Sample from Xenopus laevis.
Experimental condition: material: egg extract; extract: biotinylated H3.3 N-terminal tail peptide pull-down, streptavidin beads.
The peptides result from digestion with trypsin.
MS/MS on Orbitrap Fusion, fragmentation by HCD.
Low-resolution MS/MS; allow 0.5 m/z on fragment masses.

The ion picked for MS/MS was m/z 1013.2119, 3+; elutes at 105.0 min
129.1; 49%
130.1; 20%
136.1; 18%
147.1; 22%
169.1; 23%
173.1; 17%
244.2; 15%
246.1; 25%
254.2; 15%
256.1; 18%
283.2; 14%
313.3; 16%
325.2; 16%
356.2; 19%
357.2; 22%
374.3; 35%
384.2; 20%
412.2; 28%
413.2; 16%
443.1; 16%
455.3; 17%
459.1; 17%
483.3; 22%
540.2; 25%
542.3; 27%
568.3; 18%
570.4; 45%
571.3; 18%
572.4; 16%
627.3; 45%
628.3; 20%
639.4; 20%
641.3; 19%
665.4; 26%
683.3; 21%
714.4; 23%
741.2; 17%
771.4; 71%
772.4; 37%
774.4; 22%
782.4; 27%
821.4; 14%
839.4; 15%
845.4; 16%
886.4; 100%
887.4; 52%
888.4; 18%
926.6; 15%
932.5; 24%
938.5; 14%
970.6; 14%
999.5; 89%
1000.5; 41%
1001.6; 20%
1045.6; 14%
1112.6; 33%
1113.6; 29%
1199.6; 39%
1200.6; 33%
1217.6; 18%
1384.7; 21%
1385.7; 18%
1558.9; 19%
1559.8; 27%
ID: GVPASGVASIVSGLAGGVSSGQSLIN(deam)GSGPVQVK (95%)
PTMs: deamidation on N26
Precursor error: +1.6 ppm
Cleavages seen: 20 of 33
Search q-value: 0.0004
From protein: Dynactin subunit 1 (dctn1, Q6PCJ1)
Protein positions: 1009-1042
Measured neutral mass: 3036.614 Da
Residues whose order the peaks leave open: G1-P3, G6-V7, S9-I10, S12-V18, G21-Q22, P30-V31
Labelled peaks: 147.1 -> y1, 246.1 -> y2, 374.3 -> y3, 570.4 -> y5, 627.3 -> y6, 714.4 -> y7, 771.4 -> y8, 886.4 -> y9, 999.5 -> y10, 1112.6 -> y11, 1199.6 -> y12, 1384.7 -> y14, 1558.9 -> y16, 254.2 -> b3, 325.2 -> b4, 412.2 -> b5, 568.3 -> b7, 639.4 -> b8, 839.4 -> b10, 938.5 -> b11, 356.2 -> y3-H2O, 357.2 -> y3-NH3, 455.3 -> y4-H2O, 821.4 -> b10-H2O, 384.2 -> a5, 129.1 -> a2 or y1-H2O, 571.3 -> y5 M+1, 628.3 -> y6 M+1, 772.4 -> y8 M+1, 887.4 -> y9 M+1, 1000.5 -> y10 M+1, 1113.6 -> y11 M+1, 1200.6 -> y12 M+1, 1385.7 -> y14 M+1